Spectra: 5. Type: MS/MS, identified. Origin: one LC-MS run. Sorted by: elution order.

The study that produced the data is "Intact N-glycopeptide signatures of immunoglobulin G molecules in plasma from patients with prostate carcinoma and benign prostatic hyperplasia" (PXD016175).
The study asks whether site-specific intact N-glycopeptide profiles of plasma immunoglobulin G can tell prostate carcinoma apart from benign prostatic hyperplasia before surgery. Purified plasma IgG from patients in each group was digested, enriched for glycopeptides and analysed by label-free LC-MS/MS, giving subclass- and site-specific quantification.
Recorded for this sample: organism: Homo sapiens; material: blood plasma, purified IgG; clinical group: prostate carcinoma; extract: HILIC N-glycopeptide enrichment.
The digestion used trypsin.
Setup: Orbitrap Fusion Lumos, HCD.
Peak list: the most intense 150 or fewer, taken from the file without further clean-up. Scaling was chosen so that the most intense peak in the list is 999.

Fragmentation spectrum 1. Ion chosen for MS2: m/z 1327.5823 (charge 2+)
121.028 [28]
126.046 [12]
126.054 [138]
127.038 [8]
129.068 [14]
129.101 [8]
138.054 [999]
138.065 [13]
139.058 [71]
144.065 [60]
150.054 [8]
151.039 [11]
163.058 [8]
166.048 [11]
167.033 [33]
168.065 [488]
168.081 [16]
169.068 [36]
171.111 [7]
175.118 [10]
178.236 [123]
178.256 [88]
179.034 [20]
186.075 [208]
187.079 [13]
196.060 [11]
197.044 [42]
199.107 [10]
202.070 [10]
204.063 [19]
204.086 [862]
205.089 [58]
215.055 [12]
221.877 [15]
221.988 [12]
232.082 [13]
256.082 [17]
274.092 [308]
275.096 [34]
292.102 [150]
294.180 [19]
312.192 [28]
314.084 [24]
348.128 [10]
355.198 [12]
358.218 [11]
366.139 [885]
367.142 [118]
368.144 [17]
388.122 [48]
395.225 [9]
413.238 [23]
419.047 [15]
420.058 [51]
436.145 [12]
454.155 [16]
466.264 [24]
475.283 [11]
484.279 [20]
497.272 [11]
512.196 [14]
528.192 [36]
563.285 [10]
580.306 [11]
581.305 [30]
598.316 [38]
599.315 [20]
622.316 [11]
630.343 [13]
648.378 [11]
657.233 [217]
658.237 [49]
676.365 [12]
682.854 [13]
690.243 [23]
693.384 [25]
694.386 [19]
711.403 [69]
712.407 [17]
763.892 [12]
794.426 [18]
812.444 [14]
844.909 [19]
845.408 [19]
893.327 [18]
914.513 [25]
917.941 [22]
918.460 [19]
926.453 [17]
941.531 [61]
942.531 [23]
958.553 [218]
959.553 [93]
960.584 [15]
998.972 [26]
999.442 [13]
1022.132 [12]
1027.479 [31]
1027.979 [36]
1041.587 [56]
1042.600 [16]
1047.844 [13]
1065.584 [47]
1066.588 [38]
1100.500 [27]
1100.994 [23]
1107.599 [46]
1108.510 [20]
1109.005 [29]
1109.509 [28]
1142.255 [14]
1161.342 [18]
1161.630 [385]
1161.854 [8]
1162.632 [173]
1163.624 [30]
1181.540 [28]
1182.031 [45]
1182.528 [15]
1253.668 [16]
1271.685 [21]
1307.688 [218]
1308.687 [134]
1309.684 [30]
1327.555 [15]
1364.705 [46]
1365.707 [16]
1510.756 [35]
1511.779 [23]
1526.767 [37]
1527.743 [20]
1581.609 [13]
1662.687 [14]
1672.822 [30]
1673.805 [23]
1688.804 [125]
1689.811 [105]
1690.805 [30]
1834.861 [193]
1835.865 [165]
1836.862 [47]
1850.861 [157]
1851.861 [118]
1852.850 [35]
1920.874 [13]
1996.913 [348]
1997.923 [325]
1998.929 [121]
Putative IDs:
* TPLTAN(HexNAc3Hex4Fuc1NeuAc1)ITK isolated at M+1: 90%
Labelled peaks: 129.101 is y1-H2O+ | 138.054 is oxonium HexNAc fragment | 139.058 is oxonium HexNAc fragment iso1 | 144.065 is oxonium HexNAc fragment | 168.065 is oxonium HexNAc-2H2O | 169.068 is oxonium HexNAc-2H2O iso1 | 186.075 is oxonium HexNAc-H2O | 187.079 is oxonium HexNAc-H2O iso1 | 204.086 is oxonium HexNAc | 205.089 is oxonium HexNAc iso1 | 274.092 is oxonium NeuAc-H2O | 275.096 is oxonium NeuAc-H2O iso1 | 292.102 is oxonium NeuAc | 294.180 is b3-H2O+ | 312.192 is b3+ | 366.139 is oxonium HexHexNAc | 367.142 is oxonium HexHexNAc iso1 | 368.144 is oxonium HexHexNAc iso2 | 413.238 is b4+ | 466.264 is b5-H2O+ | 475.283 is y4+ | 484.279 is b5+ | 497.272 is int. PLTAN | 512.196 is oxonium HexHexNAcFuc | 528.192 is oxonium Hex2HexNAc | 580.306 is b6-H2O+ | 581.305 is b6-H2O+ iso1 | 598.316 is b6+ | 599.315 is b6+ iso1 | 630.343 is y6-NH3+ | 657.233 is oxonium HexHexNAcNeuAc | 658.237 is oxonium HexHexNAcNeuAc iso1 | 682.854 is Y2++ | 693.384 is b7-H2O+ | 694.386 is b7-H2O+ iso1 | 711.403 is b7+ | 712.407 is b7+ iso1 | 763.892 is Y3++ | 794.426 is b8-H2O+ | 812.444 is b8+ | 844.909 is Y4++ | 845.408 is Y4++ iso1 | 958.553 is Y0+ | 959.553 is Y0+ iso1 | 1161.630 is Y1+ | 1162.632 is Y1+ iso1 | 1307.688 is Y1+Fuc+ | 1308.687 is Y1+Fuc+ iso1 | 1309.684 is Y1+Fuc+ iso2 | 1364.705 is Y2+ | 1365.707 is Y2+ iso1 | 1510.756 is Y2+Fuc+ | 1526.767 is Y3+ | 1688.804 is Y4+ | 1689.811 is Y4+ iso1 | 1690.805 is Y4+ iso2 | 1850.861 is Y5+ | 1851.861 is Y5+ iso1 | 1852.850 is Y5+ iso2

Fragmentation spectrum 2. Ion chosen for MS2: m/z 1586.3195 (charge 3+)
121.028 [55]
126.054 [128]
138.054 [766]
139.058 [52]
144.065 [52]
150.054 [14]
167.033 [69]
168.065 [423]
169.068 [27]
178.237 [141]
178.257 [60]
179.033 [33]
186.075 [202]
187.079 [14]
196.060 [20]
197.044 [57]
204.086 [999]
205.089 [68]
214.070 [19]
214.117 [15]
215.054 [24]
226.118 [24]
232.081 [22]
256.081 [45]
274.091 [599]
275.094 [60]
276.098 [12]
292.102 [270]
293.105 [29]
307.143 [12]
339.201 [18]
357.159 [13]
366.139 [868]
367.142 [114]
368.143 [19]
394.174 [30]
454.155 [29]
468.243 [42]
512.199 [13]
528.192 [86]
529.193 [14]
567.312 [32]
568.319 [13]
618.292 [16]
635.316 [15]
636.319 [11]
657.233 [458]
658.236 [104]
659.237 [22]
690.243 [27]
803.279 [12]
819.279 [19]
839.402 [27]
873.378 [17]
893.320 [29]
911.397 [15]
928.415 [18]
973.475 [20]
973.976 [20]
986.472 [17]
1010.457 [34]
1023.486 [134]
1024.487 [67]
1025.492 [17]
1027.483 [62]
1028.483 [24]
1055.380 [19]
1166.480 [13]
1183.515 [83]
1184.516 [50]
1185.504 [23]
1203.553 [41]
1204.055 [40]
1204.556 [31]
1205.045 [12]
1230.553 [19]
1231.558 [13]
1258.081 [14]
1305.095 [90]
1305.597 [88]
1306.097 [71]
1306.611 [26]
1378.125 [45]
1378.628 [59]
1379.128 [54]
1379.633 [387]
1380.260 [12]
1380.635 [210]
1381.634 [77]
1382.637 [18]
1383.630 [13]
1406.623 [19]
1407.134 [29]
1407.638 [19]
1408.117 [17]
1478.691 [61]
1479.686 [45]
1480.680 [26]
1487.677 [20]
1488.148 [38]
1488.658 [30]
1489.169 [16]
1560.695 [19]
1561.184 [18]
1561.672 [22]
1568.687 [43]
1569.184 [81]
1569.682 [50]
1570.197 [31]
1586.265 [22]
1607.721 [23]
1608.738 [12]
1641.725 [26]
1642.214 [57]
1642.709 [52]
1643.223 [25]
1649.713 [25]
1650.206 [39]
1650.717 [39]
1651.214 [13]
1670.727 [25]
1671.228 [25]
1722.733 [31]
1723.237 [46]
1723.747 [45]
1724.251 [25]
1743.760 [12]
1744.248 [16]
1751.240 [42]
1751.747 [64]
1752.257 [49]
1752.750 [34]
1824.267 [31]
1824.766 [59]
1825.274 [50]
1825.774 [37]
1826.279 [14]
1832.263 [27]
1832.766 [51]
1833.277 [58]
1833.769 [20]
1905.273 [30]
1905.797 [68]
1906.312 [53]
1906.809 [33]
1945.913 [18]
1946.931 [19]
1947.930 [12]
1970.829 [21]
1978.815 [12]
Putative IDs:
* N(HexNAc4Hex5Fuc1NeuAc2)VSC(cam)PQLEVPVC(cam)PSGFQLSC(cam)K: 90%
Labelled peaks: 138.054 is oxonium HexNAc fragment | 139.058 is oxonium HexNAc fragment iso1 | 144.065 is oxonium HexNAc fragment | 168.065 is oxonium HexNAc-2H2O | 169.068 is oxonium HexNAc-2H2O iso1 | 186.075 is oxonium HexNAc-H2O | 187.079 is oxonium HexNAc-H2O iso1 | 204.086 is oxonium HexNAc | 205.089 is oxonium HexNAc iso1 | 214.117 is b2+ | 226.118 is int. PQ | 274.091 is oxonium NeuAc-H2O | 275.094 is oxonium NeuAc-H2O iso1 | 276.098 is oxonium NeuAc-H2O iso2 | 292.102 is oxonium NeuAc | 293.105 is oxonium NeuAc iso1 | 307.143 is y2+ | 339.201 is int. PQL | 357.159 is int. PVC(cam) | 366.139 is oxonium HexHexNAc | 367.142 is oxonium HexHexNAc iso1 | 368.143 is oxonium HexHexNAc iso2 | 394.174 is y3+ | 468.243 is int. PQLE | 512.199 is oxonium HexHexNAcFuc | 528.192 is oxonium Hex2HexNAc | 529.193 is oxonium Hex2HexNAc iso1 | 567.312 is int. PQLEV | 568.319 is int. PQLEV iso1 | 618.292 is y5-NH3+ | 635.316 is y5+ | 636.319 is y5+ iso1 | 657.233 is oxonium HexHexNAcNeuAc | 658.236 is oxonium HexHexNAcNeuAc iso1 | 659.237 is oxonium HexHexNAcNeuAc iso2 | 839.402 is y7+ | 911.397 is b8-NH3+ | 928.415 is b8+ | 973.475 is y17++ | 973.976 is y17++ iso1 | 1010.457 is b9-NH3+ | 1023.486 is y9+ | 1024.487 is y9+ iso1 | 1025.492 is y9+ iso2 | 1027.483 is b9+ | 1028.483 is b9+ iso1 | 1166.480 is y10-NH3+ | 1183.515 is y10+ | 1184.516 is y10+ iso1 | 1203.553 is Y0++ | 1204.055 is Y0++ iso1 | 1204.556 is Y0++ iso2 | 1305.095 is Y1++ | 1305.597 is Y1++ iso1 | 1306.097 is Y1++ iso2 | 1378.125 is Y1+Fuc++ | 1378.628 is Y1+Fuc++ iso1 | 1379.128 is Y1+Fuc++ iso2 | 1379.633 is y12+ | 1380.635 is y12+ iso1 | 1381.634 is y12+ iso2 | 1382.637 is y12+ iso3 | 1406.623 is Y2++ | 1407.134 is Y2++ iso1 | 1407.638 is Y2++ iso2 | 1478.691 is y13+ | 1479.686 is y13+ iso1 | 1480.680 is y13+ iso2 | 1487.677 is Y3++ | 1568.687 is Y4++ | 1569.184 is Y4++ iso1 | 1569.682 is Y4++ iso2 | 1607.721 is b15-NH3+ | 1608.738 is b15-NH3+ iso1 | 1649.713 is Y5++ | 1650.206 is Y5++ iso1 | 1650.717 is Y5++ iso2 | 1651.214 is Y5++ iso3

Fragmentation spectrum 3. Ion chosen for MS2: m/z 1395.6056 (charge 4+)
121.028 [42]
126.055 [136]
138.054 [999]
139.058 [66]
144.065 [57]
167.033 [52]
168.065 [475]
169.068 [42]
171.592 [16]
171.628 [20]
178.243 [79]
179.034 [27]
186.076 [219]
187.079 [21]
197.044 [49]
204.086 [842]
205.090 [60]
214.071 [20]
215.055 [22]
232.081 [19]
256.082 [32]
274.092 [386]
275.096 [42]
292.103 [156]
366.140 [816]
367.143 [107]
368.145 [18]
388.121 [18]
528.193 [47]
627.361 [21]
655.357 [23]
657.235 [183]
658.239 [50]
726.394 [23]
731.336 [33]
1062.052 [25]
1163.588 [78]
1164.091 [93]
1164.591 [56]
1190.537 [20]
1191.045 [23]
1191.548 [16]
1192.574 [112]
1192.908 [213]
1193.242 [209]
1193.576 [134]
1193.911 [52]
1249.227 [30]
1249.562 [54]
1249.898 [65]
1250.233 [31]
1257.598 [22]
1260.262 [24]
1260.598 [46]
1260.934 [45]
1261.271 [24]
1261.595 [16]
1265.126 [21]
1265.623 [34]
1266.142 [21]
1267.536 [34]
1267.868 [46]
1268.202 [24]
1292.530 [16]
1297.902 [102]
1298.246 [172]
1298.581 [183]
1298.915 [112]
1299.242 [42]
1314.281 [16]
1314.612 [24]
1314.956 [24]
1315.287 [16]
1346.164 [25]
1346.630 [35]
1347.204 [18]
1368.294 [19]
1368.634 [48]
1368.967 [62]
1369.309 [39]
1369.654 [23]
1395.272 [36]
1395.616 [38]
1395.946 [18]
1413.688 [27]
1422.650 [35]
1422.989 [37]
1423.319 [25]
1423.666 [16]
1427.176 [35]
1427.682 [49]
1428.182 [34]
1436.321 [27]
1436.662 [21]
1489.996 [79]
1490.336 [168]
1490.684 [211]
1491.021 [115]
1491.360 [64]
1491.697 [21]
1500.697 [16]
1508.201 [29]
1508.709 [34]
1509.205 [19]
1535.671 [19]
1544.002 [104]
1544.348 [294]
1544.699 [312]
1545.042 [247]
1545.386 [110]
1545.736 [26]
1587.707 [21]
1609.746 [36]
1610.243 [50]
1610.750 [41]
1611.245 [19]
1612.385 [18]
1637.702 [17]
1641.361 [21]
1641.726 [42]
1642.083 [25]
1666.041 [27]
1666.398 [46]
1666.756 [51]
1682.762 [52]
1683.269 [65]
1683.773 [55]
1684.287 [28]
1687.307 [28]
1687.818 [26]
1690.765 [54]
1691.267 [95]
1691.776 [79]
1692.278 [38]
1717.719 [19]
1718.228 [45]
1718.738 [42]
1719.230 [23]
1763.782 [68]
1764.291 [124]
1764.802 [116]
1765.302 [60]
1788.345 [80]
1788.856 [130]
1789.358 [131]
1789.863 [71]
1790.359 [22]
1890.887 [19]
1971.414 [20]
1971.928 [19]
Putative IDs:
* FSLLGHASISC(cam)TVEN(HexNAc4Hex5NeuAc2)ETIGVWRPSPPTC(cam)EK isolated at M+2: 90%
Labelled peaks: 138.054 is oxonium HexNAc fragment | 139.058 is oxonium HexNAc fragment iso1 | 144.065 is oxonium HexNAc fragment | 168.065 is oxonium HexNAc-2H2O | 169.068 is oxonium HexNAc-2H2O iso1 | 186.076 is oxonium HexNAc-H2O | 187.079 is oxonium HexNAc-H2O iso1 | 204.086 is oxonium HexNAc | 205.090 is oxonium HexNAc iso1 | 274.092 is oxonium NeuAc-H2O | 275.096 is oxonium NeuAc-H2O iso1 | 292.103 is oxonium NeuAc | 366.140 is oxonium HexHexNAc | 367.143 is oxonium HexHexNAc iso1 | 368.145 is oxonium HexHexNAc iso2 | 528.193 is oxonium Hex2HexNAc | 627.361 is a6+ | 655.357 is b6+ | 657.235 is oxonium HexHexNAcNeuAc | 658.239 is oxonium HexHexNAcNeuAc iso1 | 726.394 is b7+ | 731.336 is y6+ | 1192.574 is Y1+++ | 1192.908 is Y1+++ iso1 | 1193.242 is Y1+++ iso2 | 1193.576 is Y1+++ iso3 | 1257.598 is y10+ | 1260.262 is Y2+++ | 1260.598 is Y2+++ iso1 | 1260.934 is Y2+++ iso2 | 1261.271 is Y2+++ iso3 | 1314.281 is Y3+++ | 1314.612 is Y3+++ iso1 | 1314.956 is Y3+++ iso2 | 1315.287 is Y3+++ iso3 | 1368.294 is Y4+++ | 1368.634 is Y4+++ iso1 | 1368.967 is Y4+++ iso2 | 1369.309 is Y4+++ iso3 | 1413.688 is y12+ | 1788.345 is Y1++ | 1788.856 is Y1++ iso1 | 1789.358 is Y1++ iso2 | 1789.863 is Y1++ iso3

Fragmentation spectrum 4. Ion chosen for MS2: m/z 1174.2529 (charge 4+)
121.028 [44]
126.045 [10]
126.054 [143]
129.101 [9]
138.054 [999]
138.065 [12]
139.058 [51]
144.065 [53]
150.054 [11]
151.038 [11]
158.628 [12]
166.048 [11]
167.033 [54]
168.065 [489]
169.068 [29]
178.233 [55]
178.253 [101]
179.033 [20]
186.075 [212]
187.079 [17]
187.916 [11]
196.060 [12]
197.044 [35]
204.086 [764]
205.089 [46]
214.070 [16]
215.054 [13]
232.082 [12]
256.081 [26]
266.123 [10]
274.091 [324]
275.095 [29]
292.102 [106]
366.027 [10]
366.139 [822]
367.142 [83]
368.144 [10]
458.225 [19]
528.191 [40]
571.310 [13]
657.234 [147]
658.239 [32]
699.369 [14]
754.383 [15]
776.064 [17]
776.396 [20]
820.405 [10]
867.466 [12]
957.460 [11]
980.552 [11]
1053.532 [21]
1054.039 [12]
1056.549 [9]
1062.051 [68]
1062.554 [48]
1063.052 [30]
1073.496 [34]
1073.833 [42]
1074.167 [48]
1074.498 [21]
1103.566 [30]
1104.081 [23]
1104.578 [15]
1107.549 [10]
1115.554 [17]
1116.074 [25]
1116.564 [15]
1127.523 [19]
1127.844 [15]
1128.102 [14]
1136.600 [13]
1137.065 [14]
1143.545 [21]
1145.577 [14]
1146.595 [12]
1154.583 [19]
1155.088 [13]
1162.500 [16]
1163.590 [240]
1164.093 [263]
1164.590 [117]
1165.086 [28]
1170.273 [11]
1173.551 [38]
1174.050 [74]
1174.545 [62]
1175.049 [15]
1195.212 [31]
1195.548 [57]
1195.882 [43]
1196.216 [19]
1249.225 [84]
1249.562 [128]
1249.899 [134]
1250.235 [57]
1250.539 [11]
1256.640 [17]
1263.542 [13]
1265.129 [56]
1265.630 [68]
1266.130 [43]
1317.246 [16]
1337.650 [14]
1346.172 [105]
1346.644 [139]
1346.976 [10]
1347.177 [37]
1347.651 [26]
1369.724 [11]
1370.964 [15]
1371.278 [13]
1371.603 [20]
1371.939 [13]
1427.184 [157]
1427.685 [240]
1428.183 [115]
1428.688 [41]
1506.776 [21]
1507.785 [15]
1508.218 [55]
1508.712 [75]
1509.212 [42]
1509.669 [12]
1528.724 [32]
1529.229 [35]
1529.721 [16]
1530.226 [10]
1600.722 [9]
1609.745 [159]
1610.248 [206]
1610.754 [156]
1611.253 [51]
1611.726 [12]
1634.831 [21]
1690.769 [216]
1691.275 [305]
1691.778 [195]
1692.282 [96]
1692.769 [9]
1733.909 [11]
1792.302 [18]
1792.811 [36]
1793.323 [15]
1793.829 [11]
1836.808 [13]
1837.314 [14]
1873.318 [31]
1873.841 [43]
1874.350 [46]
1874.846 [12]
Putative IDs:
* VDKDLQSLEDILHQVEN(HexNAc5Hex6NeuAc2)K isolated at M+1: 90%
Labelled peaks: 129.101 is y1-H2O+ | 138.054 is oxonium HexNAc fragment | 139.058 is oxonium HexNAc fragment iso1 | 144.065 is oxonium HexNAc fragment | 168.065 is oxonium HexNAc-2H2O | 169.068 is oxonium HexNAc-2H2O iso1 | 186.075 is oxonium HexNAc-H2O | 187.079 is oxonium HexNAc-H2O iso1 | 204.086 is oxonium HexNAc | 205.089 is oxonium HexNAc iso1 | 266.123 is int. HQ | 274.091 is oxonium NeuAc-H2O | 275.095 is oxonium NeuAc-H2O iso1 | 292.102 is oxonium NeuAc | 366.139 is oxonium HexHexNAc | 367.142 is oxonium HexHexNAc iso1 | 368.144 is oxonium HexHexNAc iso2 | 458.225 is b4+ | 528.191 is oxonium Hex2HexNAc | 571.310 is b5+ | 657.234 is oxonium HexHexNAcNeuAc | 658.239 is oxonium HexHexNAcNeuAc iso1 | 699.369 is b6+ | 754.383 is y6+ | 776.064 is Y1+++ | 776.396 is Y1+++ iso1 | 867.466 is y7+ | 980.552 is y8+ | 1062.051 is Y0++ | 1062.554 is Y0++ iso1 | 1063.052 is Y0++ iso2 | 1115.554 is a10+ | 1116.564 is a10+ iso1 | 1143.545 is b10+ | 1163.590 is Y1++ | 1164.093 is Y1++ iso1 | 1164.590 is Y1++ iso2 | 1165.086 is Y1++ iso3 | 1256.640 is b11+ | 1265.129 is Y2++ | 1265.630 is Y2++ iso1 | 1266.130 is Y2++ iso2 | 1346.172 is Y3++ | 1369.724 is b12+ | 1427.184 is Y4++ | 1427.685 is Y4++ iso1 | 1428.183 is Y4++ iso2 | 1428.688 is Y4++ iso3 | 1506.776 is b13+ | 1507.785 is b13+ iso1 | 1508.218 is Y5++ | 1508.712 is Y5++ iso1 | 1509.212 is Y5++ iso2 | 1634.831 is b14+ | 1733.909 is b15+

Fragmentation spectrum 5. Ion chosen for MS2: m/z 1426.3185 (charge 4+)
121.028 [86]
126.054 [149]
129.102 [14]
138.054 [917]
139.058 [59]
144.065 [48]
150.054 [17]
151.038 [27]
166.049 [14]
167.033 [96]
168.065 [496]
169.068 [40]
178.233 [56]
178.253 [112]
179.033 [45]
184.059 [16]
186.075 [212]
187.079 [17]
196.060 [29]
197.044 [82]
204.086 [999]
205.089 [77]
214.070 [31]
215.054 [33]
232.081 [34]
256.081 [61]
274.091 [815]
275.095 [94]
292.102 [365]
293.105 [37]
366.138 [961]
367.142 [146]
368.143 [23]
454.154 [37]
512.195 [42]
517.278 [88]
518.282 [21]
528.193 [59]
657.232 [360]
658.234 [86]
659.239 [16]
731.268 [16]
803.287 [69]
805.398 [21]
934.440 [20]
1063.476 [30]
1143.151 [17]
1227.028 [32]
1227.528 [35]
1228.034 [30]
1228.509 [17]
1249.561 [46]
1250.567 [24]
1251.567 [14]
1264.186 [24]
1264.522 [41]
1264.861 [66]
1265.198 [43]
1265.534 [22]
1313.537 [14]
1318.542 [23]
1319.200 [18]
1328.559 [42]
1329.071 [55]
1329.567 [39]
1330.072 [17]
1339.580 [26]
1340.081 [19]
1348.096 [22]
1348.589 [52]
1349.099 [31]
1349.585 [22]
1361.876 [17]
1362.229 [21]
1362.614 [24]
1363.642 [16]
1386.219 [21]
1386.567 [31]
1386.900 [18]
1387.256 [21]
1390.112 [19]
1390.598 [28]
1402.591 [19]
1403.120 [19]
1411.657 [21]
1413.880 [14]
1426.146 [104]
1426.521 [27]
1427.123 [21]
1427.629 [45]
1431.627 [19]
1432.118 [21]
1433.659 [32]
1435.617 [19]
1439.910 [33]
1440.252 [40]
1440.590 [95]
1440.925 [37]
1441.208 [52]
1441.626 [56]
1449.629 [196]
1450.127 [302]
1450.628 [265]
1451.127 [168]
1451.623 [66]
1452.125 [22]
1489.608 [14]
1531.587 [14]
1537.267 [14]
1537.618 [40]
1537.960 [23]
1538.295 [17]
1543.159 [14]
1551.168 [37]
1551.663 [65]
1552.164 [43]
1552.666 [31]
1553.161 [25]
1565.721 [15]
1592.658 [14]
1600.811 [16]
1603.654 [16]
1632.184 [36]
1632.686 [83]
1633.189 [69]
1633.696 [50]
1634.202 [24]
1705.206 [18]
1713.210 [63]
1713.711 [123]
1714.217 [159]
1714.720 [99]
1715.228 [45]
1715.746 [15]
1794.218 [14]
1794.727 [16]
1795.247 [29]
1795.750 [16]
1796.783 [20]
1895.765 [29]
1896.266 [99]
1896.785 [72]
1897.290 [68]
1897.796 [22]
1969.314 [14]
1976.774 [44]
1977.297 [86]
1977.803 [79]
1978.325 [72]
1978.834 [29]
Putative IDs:
* ELPGVC(cam)N(HexNAc5Hex6Fuc1NeuAc3)ETMMALWEEC(cam)KPC(cam)LK: 90%
Labelled peaks: 129.102 is y1-H2O+ | 138.054 is oxonium HexNAc fragment | 139.058 is oxonium HexNAc fragment iso1 | 144.065 is oxonium HexNAc fragment | 168.065 is oxonium HexNAc-2H2O | 169.068 is oxonium HexNAc-2H2O iso1 | 186.075 is oxonium HexNAc-H2O | 187.079 is oxonium HexNAc-H2O iso1 | 204.086 is oxonium HexNAc | 205.089 is oxonium HexNAc iso1 | 274.091 is oxonium NeuAc-H2O | 275.095 is oxonium NeuAc-H2O iso1 | 292.102 is oxonium NeuAc | 293.105 is oxonium NeuAc iso1 | 366.138 is oxonium HexHexNAc | 367.142 is oxonium HexHexNAc iso1 | 368.143 is oxonium HexHexNAc iso2 | 512.195 is oxonium HexHexNAcFuc | 517.278 is y4+ | 518.282 is y4+ iso1 | 528.193 is oxonium Hex2HexNAc | 657.232 is oxonium HexHexNAcNeuAc | 658.234 is oxonium HexHexNAcNeuAc iso1 | 659.239 is oxonium HexHexNAcNeuAc iso2 | 805.398 is y6+ | 934.440 is y7+ | 1063.476 is y8+ | 1227.028 is y20++ | 1227.528 is y20++ iso1 | 1228.034 is y20++ iso2 | 1249.561 is y9+ | 1250.567 is y9+ iso1 | 1251.567 is y9+ iso2 | 1348.096 is Y0++ | 1348.589 is Y0++ iso1 | 1349.099 is Y0++ iso2 | 1449.629 is Y1++ | 1450.127 is Y1++ iso1 | 1450.628 is Y1++ iso2 | 1451.127 is Y1++ iso3 | 1551.168 is Y2++ | 1551.663 is Y2++ iso1 | 1552.164 is Y2++ iso2 | 1552.666 is Y2++ iso3 | 1632.184 is Y3++ | 1632.686 is Y3++ iso1 | 1633.189 is Y3++ iso2 | 1633.696 is Y3++ iso3 | 1713.210 is Y4++ | 1713.711 is Y4++ iso1 | 1714.217 is Y4++ iso2 | 1714.720 is Y4++ iso3